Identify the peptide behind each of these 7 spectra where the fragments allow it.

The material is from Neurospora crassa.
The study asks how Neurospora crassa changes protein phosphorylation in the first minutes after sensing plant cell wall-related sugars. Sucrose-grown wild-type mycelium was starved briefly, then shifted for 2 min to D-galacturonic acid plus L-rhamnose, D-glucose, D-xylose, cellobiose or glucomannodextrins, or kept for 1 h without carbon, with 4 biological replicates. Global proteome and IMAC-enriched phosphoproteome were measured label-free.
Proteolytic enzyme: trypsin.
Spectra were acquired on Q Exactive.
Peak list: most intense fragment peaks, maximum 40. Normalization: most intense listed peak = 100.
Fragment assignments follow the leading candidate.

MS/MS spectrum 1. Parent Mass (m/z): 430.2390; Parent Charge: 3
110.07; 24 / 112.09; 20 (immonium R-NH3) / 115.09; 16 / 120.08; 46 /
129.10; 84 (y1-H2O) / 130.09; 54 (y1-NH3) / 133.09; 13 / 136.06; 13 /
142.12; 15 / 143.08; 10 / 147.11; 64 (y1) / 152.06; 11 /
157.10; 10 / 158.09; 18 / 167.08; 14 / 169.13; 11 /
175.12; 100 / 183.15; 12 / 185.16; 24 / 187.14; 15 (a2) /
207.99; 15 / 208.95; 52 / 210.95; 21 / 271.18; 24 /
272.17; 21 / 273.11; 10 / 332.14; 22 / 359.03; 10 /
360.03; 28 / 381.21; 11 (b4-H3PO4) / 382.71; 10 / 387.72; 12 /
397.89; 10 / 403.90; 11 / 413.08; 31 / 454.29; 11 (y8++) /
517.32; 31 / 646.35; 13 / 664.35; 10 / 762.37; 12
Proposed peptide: LTS[Phospho]PIRPSPIK
How sure: weak, 55%
Next best: LT[Phospho]SPIRPSPIK, very weak, 30%; other, very weak, 15%
These differ only in where the modification sits.

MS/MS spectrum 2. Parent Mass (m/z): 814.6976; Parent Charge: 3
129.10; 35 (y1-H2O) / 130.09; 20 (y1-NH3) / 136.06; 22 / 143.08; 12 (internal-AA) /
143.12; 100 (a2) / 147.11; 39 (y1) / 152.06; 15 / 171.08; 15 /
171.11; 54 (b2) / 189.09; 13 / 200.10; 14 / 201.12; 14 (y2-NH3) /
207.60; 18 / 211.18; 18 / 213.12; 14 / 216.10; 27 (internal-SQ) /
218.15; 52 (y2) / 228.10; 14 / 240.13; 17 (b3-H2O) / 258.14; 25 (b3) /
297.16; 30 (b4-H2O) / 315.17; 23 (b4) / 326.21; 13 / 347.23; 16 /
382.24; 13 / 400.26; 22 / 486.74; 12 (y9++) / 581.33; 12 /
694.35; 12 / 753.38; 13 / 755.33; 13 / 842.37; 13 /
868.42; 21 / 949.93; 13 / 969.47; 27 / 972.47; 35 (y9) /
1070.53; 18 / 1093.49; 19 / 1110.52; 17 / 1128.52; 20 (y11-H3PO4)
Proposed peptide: GLSGLSQSNDASVSS[Phospho]PAAERDDAK
How sure: moderate, 75%
Next best: GLSGLSQSNDASVS[Phospho]SPAAERDDAK, very weak, 10%; other, very weak, 15%
These differ only in where the modification sits.

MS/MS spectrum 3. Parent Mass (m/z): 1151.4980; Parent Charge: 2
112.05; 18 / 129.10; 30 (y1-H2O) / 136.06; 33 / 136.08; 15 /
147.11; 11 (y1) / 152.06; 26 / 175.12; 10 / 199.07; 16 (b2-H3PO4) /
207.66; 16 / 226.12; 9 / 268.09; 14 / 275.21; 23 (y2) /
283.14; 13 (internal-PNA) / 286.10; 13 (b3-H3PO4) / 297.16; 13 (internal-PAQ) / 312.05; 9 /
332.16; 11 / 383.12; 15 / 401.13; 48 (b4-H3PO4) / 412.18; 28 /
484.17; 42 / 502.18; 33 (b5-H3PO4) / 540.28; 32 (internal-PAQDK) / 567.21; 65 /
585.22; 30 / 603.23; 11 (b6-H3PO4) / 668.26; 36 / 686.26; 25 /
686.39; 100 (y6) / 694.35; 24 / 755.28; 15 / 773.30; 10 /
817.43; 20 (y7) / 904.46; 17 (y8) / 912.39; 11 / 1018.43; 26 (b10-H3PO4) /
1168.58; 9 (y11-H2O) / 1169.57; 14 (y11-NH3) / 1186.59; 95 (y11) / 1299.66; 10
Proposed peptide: [Acetyl]-S[Phospho]SSDTTTSNIPNASMPAQDKK
How sure: very weak, 30%
Next best: [Acetyl]-SSS[Phospho]DTTTSNIPNASMPAQDKK, very weak, 25%; [Acetyl]-SS[Phospho]SDTTTSNIPNASMPAQDKK, very weak, 20%; [Acetyl]-SSSDTT[Phospho]TSNIPNASMPAQDKK, very weak, 10%; other, very weak, 15%
These differ only in where the modification sits.

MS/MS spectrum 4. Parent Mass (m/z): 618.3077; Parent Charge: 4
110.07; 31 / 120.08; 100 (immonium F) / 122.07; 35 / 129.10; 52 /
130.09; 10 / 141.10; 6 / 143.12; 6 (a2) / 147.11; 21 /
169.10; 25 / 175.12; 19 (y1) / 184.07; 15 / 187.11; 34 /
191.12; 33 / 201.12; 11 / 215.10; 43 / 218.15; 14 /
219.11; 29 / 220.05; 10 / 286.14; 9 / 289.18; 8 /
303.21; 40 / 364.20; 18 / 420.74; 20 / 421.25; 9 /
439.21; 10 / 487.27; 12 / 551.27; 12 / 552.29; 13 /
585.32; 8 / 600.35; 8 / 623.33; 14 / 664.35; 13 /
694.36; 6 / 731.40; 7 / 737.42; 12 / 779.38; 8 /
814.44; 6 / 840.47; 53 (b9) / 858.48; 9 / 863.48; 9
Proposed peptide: GLGLNSQGIAEKQAS[Phospho]GFVGQTTAR
How sure: very weak, 20%
Next best: ELRTNSLT[Phospho]TDTAADRAAELAAAK at M+1, very weak, 20%; GLGLNS[Phospho]QGIAEKQASGFVGQTTAR, very weak, 15%; GLGLNSQGIAEKQASGFVGQT[Phospho]TAR, very weak, 5%; other, weak, 40%

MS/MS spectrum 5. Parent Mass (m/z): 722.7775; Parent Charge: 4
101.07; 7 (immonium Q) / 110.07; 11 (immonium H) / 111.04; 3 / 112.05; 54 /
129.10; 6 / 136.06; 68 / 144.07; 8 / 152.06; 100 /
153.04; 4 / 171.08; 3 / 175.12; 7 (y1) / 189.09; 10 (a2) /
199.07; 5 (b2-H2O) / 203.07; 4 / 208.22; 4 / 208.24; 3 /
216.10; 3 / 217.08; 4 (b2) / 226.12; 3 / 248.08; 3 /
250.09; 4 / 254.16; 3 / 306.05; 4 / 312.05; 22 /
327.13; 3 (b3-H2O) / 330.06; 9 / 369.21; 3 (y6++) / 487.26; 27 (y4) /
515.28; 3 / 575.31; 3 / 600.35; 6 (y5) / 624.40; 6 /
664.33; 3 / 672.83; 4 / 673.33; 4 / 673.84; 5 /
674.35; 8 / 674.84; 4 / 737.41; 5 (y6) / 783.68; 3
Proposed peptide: DTQESRPES[Phospho]ENDS[Phospho]GDDTQHLPQSR
How sure: very weak, 15%
Next best: DTQES[Phospho]RPESENDS[Phospho]GDDTQHLPQSR, very weak, 15%; DTQES[Phospho]RPES[Phospho]ENDSGDDTQHLPQSR, very weak, 10%; DTQESRPES[Phospho]ENDSGDDT[Phospho]QHLPQSR, very weak, 5%; other, weak, 55%
These differ only in where the modification sits.

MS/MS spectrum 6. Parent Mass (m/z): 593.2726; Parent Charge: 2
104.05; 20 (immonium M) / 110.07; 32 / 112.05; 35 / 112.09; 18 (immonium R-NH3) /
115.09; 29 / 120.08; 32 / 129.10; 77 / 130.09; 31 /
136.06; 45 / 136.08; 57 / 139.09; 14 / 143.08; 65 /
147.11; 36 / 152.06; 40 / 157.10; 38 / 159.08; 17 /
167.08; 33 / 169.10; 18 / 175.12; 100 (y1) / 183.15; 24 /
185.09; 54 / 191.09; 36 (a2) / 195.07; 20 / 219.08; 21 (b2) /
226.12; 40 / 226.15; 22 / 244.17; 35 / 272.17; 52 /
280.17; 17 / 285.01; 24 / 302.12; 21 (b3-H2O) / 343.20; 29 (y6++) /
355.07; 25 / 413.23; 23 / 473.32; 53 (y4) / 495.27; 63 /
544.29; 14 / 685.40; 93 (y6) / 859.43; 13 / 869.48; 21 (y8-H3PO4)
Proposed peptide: SMTT[Phospho]PDGIKR
How sure: weak, 60%
Next best: SMT[Phospho]TPDGIKR, very weak, 25%
These differ only in where the modification sits.

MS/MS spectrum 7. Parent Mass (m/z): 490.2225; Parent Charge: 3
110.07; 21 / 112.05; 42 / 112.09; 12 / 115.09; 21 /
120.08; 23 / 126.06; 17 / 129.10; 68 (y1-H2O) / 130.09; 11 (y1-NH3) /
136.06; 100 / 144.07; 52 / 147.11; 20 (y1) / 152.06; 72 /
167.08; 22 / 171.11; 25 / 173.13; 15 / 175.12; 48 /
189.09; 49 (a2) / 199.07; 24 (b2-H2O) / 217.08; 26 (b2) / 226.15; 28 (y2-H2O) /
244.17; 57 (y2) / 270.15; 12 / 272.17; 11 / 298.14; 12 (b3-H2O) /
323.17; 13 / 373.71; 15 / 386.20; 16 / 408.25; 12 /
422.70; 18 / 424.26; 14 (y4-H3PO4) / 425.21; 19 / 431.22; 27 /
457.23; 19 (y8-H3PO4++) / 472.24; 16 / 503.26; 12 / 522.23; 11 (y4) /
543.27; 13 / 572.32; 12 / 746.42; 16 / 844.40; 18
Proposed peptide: DTVAAPS[Phospho]PKPT[Phospho]PK
How sure: strong, 90%